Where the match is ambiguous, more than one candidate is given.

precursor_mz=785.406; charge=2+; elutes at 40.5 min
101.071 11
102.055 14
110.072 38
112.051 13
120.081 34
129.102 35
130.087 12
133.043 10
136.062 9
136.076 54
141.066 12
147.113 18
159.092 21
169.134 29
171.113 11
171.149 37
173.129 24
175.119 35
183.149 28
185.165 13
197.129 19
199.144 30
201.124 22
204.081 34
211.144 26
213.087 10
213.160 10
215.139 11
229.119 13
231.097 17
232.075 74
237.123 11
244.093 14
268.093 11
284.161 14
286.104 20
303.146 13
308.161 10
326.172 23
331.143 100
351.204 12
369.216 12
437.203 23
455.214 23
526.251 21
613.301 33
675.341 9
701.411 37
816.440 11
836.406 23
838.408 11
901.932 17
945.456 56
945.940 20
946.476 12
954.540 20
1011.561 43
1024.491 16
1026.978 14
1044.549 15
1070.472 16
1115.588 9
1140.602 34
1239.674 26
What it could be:
1. C[Carbamidomethyl]AVVEGPLNNLVER (0.90)
Modified residues: carbamidomethylation on C1
Molecular formula: C66H112N20O22S
Calculated mass: 1568.7981 Da
Intensity explained: 28%
Cleavages seen: 6 of 13
Protein match: Ceramide-binding protein SVF1 (SVF1, Q05515)
Location: 399-412
Taxon: Saccharomyces cerevisiae
Peptide ends: one end was not made by the enzyme
Order not fixed by the main ion series: C1-A2, P7-E13
Labelled peaks:
101.071 11 ?
102.055 14 immonium E
110.072 38 ?
112.051 13 ?
120.081 34 ?
129.102 35 ?
130.087 12 ?
133.043 10 a(1)
136.062 9 ?
136.076 54 ?
141.066 12 ?
147.113 18 ?
159.092 21 ?
169.134 29 ?
171.113 11 ?
171.149 37 ?
173.129 24 ?
175.119 35 y(1)
183.149 28 ?
185.165 13 ?
197.129 19 ?
199.144 30 ?
201.124 22 ?
204.081 34 a(2)
211.144 26 ?
213.087 10 ?
213.160 10 ?
215.139 11 ?
229.119 13 ?
231.097 17 ?
232.075 74 b(2)
237.123 11 ?
244.093 14 ?
268.093 11 ?
284.161 14 ?
286.104 20 ?
303.146 13 a(3)
308.161 10 ?
326.172 23 ?
331.143 100 b(3)
351.204 12 ?
369.216 12 ?
437.203 23 ?
455.214 23 ?
526.251 21 ?
613.301 33 ?
675.341 9 ?
701.411 37 ?
816.440 11 ?
836.406 23 ?
838.408 11 ?
901.932 17 ?
945.456 56 ?
945.940 20 ?
946.476 12 ?
954.540 20 y(8)
1011.561 43 y(9)
1024.491 16 ?
1026.978 14 ?
1044.549 15 ?
1070.472 16 ?
1115.588 9 ?
1140.602 34 y(10)
1239.674 26 y(11)

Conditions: Sampled organism(s): Saccharomyces cerevisiae. Recorded for this sample: material: affinity-purified protein complexes from cell lysate; medium: YPD rich medium; time: grown to OD600 1.0; extract: anti-FLAG or IgG bead affinity purification, on-bead trypsin digest. Cleavage enzyme: trypsin. MS2 spectra: HCD, acquired on Q Exactive HF.